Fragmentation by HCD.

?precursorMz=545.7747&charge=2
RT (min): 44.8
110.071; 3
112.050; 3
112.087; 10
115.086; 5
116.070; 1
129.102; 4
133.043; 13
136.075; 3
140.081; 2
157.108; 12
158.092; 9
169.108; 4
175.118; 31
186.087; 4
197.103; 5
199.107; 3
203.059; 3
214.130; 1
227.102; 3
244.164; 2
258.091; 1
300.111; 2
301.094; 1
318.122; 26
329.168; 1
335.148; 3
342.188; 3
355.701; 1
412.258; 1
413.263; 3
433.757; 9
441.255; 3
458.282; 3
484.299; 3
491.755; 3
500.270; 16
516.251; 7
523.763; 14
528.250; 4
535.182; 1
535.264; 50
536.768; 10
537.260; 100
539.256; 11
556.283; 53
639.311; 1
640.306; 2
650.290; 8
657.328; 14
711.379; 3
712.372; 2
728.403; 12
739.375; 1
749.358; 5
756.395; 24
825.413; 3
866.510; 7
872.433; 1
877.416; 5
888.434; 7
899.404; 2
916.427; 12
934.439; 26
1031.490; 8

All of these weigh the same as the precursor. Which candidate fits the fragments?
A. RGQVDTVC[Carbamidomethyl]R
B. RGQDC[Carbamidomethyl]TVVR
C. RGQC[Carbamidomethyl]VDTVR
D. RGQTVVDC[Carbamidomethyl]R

A, RGQVDTVC[Carbamidomethyl]R.

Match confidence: 99%
Matched peaks:
m/z 112.087: Imm-R-NH3
m/z 133.043: Imm-C(cam)
m/z 157.108: y1-H2O
m/z 158.092: y1-NH3
m/z 175.118: y1
m/z 186.087: int. GQ
m/z 197.103: b2-NH3
m/z 214.130: b2
m/z 318.122: y2-NH3
m/z 329.168: b6^2
m/z 335.148: y2
m/z 342.188: b3
m/z 413.263: a4
m/z 441.255: b4
m/z 535.264: y4
m/z 536.768: precursor-H2O^2
m/z 537.260: precursor-NH3^2
m/z 539.256: b5-NH3
m/z 556.283: b5
m/z 640.306: b6-NH3
m/z 650.290: y5
m/z 657.328: b6
m/z 728.403: a7
m/z 739.375: b7-NH3
m/z 749.358: y6
m/z 756.395: b7
m/z 877.416: y7
m/z 888.434: a8
m/z 899.404: b8-NH3
m/z 916.427: b8
m/z 934.439: y8